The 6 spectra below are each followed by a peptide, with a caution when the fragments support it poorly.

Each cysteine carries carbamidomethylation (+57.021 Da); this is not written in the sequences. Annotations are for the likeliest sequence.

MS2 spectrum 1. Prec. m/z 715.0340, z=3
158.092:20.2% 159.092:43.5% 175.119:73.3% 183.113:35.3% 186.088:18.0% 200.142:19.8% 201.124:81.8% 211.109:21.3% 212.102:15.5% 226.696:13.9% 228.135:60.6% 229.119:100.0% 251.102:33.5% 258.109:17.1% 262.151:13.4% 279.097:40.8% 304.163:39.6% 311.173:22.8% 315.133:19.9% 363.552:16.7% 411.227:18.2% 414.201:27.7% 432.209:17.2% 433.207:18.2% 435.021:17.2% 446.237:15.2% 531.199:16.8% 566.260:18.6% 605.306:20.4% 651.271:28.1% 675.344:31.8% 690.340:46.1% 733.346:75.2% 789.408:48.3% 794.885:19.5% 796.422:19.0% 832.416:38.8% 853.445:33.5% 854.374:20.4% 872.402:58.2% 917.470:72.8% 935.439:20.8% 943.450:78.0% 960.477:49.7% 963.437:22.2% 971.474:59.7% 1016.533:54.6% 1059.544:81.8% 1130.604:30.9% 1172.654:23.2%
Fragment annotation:
ion	m/z
y1 +R	175.12
y2 +E	304.16
y3 +E	433.21
y5 +EK(+43.01)	733.35
y6 +V	832.42
y7 +Q	960.48
y8 +V	1059.54
b2 +EV	229.12
b8	872.40
b9 +V	971.47
y1-NH3	158.09
y7-NH3	943.45
b2-H2O	211.11
b4-H2O	411.23
a2	201.12
GQ internal	186.09
VQ-CO internal	200.14
VQ internal	228.14
QE internal	258.11
EGQ internal	315.13
GQEV internal	414.20
Proposed peptide: EVLSEGQEVIVQVEK(+43.01)EER (confidence 90%)
Mass error: -0.1 ppm
Share of listed intensity explained: 55%

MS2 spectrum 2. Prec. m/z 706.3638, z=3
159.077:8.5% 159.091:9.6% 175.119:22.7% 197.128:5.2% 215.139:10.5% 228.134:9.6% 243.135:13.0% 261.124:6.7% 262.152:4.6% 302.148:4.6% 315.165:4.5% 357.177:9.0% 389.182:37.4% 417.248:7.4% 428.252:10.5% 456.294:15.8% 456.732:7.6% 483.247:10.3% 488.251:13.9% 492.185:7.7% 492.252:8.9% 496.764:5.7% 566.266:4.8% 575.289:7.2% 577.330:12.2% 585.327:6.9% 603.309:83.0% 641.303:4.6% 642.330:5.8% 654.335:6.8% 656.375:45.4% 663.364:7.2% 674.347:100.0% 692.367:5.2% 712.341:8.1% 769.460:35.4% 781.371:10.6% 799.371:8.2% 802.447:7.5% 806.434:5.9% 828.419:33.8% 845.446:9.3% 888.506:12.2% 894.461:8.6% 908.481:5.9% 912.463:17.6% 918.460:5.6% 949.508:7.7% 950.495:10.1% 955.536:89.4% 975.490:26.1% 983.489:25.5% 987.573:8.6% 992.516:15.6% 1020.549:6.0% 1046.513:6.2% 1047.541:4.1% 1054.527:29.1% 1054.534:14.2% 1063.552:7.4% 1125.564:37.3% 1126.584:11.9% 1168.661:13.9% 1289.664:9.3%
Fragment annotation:
ion	m/z
y1 +R	175.12
y3 +LE	417.25
y5 +GE	603.31
y6 +A	674.35
y7 +K(+43.01)	845.45
y8 +F	992.52
y8²⁺	496.76
y9 +A	1063.55
b5	641.30
b6 +A	712.34
b7 +S	799.37
b8 +L	912.46
b8²⁺	456.73
b9 +A	983.49
b9²⁺	492.25
b10 +A	1054.53
b11 +A	1125.56
y7-NH3	828.42
y8-NH3	975.49
y8-NH3²⁺	488.25
b7-H2O	781.37
b9-H2O²⁺	483.25
AS internal	159.08
EL-CO internal	215.14
EL internal	243.14
Proposed peptide: IFHDQASLAAAFK(+43.01)AGELER (confidence 90%)
Mass error: -0.3 ppm
Share of listed intensity explained: 50%

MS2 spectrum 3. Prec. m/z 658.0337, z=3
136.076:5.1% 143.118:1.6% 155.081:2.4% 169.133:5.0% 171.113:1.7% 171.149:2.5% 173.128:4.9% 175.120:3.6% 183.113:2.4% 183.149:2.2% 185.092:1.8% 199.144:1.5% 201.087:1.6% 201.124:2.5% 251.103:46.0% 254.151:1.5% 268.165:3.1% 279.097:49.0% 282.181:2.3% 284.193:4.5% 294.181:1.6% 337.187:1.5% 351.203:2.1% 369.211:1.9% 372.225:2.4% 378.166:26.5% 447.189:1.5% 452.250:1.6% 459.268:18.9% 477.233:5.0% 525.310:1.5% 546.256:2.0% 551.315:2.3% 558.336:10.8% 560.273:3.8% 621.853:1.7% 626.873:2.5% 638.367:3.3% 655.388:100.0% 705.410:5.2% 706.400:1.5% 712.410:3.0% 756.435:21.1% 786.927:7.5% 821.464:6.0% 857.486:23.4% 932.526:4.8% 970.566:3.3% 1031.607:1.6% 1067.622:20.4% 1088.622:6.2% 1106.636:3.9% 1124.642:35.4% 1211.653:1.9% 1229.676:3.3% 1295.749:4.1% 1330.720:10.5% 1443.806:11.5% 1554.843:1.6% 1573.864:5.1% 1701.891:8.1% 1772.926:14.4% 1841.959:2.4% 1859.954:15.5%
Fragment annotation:
ion	m/z
y1 +R	175.12
y5	459.27
y6 +V	558.34
y7 +P	655.39
y8 +T	756.44
y9 +T	857.49
y10 +L	970.57
y11 +P	1067.62
y12 +G	1124.64
y13 +K(+43.01)	1295.75
b2 +DY	279.10
b3 +V	378.17
b4 +V	477.23
y7-NH3	638.37
y11-H2O²⁺	525.31
y12-H2O	1106.64
b5-H2O	546.26
a2	251.10
GI-CO internal	143.12
GP internal	155.08
GI internal	171.11
VV-CO internal	171.15
SI-CO internal	173.13
SI-H2O internal	183.11
VV internal	199.14
SI internal	201.12
PVG internal	254.15
GPL internal	268.17
GPLT internal	369.21
SIK(+43.01) internal	372.23
immonium Y	136.08
Proposed peptide: DYVVSIK(+43.01)GPLTTPVGGGIR (confidence 90%)
Mass error: +0.2 ppm
Share of listed intensity explained: 74%

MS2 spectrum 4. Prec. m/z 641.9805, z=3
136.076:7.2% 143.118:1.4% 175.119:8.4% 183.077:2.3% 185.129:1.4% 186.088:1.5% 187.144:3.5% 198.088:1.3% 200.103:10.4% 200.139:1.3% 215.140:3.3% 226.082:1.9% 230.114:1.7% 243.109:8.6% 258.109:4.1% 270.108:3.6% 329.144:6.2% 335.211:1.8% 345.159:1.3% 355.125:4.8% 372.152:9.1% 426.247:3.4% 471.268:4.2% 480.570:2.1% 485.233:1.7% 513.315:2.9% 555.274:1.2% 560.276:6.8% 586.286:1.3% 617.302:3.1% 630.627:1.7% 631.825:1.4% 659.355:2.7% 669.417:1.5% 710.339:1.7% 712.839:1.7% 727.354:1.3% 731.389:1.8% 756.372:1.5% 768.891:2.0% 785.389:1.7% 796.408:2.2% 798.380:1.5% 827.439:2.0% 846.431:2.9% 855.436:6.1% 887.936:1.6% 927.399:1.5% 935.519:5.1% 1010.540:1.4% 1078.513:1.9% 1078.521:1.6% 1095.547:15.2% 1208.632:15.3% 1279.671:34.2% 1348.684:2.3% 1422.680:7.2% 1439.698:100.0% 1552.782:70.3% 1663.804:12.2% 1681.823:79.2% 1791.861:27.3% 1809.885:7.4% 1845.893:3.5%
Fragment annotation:
ion	m/z
y1 +R	175.12
y5	513.32
y6 +R	669.42
y6²⁺	335.21
y8 +HE	935.52
y9 +C	1095.55
y10 +I	1208.63
y11 +A	1279.67
y12 +C	1439.70
y13 +L	1552.78
y14 +E	1681.82
y15 +Q	1809.89
b2 +(+43.01)-AQ	243.11
b3 +E	372.15
b4 +L	485.23
y9-NH3	1078.52
y11-NH3²⁺	631.83
y12-NH3	1422.68
y14-H2O	1663.80
y15-H2O	1791.86
b2-NH3	226.08
b3-NH3	355.13
AI internal	185.13
QE-CO internal	230.11
QE internal	258.11
LCA internal	345.16
Proposed peptide: (+43.01)-AQELCAICHERPAVAR (confidence 70%)

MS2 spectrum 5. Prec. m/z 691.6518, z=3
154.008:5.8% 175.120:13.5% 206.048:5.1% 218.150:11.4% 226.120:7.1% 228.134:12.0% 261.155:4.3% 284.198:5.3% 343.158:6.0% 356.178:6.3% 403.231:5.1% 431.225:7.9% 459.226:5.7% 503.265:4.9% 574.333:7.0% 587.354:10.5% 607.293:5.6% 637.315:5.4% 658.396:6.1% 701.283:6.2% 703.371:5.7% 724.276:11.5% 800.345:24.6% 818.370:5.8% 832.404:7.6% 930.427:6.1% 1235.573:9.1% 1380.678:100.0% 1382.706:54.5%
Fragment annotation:
ion	m/z
y1 +R	175.12
y3 +EV	403.23
y4 +K(+43.01)	574.33
y5 +E	703.37
y6 +E	832.40
y10²⁺	637.32
b4	459.23
b7 +PED	800.35
y7-NH3	930.43
PDFPED internal	701.28
Proposed peptide: VPDFPEDPQTDEEK(+43.01)EVR (confidence 40%)

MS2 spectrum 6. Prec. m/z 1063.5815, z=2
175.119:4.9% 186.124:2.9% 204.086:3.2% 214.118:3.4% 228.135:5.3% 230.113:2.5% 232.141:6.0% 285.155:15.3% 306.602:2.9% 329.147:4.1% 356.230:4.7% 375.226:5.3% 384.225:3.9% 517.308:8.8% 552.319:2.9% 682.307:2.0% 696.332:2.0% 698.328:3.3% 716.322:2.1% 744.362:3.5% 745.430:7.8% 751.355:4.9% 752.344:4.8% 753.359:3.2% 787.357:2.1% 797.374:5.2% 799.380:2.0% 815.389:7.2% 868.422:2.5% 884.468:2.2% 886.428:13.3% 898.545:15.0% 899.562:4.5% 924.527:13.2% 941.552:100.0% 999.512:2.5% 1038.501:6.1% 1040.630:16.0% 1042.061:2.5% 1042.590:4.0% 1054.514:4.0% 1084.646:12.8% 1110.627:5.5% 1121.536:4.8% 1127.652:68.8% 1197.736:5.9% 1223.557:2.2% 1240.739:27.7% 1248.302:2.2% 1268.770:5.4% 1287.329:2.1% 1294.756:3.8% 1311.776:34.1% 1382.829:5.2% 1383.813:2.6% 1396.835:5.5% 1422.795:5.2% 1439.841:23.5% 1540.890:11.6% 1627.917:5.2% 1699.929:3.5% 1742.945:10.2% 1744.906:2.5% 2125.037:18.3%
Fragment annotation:
ion	m/z
y1 +R	175.12
y2 +G	232.14
y5 +ATL	517.31
y7 +GK(+43.01)	745.43
y9 +PV	941.55
y10 +V	1040.63
y11 +S	1127.65
y12 +I	1240.74
y13 +A	1311.78
y14 +A	1382.83
y15 +G	1439.84
y16 +T	1540.89
y17 +S	1627.92
y18 +D	1742.95
b3 +GLN	285.16
b4 +V	384.23
b8	744.36
b9 +A	815.39
b10 +A	886.43
b11 +I	999.51
y9-NH3	924.53
y11-NH3	1110.63
y13-NH3	1294.76
y15-NH3	1422.80
b9-H2O	797.37
b10-H2O	868.42
a4	356.23
NV-CO internal	186.12
NV internal	214.12
LN internal	228.14
TGA internal	230.11
NVD internal	329.15
Proposed peptide: GLNVDSTGAAISVPVGK(+43.01)ATLGR (confidence 90%)
Mass error: -0.3 ppm
Share of listed intensity explained: 75%

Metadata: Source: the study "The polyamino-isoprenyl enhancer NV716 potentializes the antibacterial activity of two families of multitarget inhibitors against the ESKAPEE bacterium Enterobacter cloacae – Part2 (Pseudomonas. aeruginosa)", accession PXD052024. The sample derives from Pseudomonas aeruginosa BWHPSA046. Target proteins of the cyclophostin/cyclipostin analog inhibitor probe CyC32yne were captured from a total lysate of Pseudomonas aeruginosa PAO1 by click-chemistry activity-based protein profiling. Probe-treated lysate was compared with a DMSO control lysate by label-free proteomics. Enzyme: trypsin. Instrument of acquisition: Q Exactive Plus. These are deconvoluted peaks, so an ion of higher charge, the precursor included, can appear at its 1+ m/z.